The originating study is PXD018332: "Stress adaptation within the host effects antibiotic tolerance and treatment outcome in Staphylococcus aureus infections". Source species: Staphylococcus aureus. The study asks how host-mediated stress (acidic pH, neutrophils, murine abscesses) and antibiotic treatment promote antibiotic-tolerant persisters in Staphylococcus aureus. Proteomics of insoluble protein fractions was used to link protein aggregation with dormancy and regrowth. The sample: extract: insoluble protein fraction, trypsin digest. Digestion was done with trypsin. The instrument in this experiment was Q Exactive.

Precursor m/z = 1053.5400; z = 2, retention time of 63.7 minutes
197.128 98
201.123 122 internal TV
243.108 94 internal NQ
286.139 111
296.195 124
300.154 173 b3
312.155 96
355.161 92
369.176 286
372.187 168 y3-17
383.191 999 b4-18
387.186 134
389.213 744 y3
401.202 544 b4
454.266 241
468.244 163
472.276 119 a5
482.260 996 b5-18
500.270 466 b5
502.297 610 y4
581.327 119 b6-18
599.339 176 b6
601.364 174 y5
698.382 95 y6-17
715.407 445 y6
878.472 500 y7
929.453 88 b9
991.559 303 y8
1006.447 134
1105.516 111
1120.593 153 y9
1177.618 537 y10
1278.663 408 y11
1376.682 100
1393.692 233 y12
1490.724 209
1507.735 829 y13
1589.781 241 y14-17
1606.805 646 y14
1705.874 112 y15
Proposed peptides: {"ADITVVNDTGELYNVINQK": "near certain, 99%"}
PTMs: none | Mass error: +0.7 ppm | Bonds covered: 14 of 18 | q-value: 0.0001 | Organism: Staphylococcus aureus | Order not fixed by the main ion series: A1-I3, N17-K19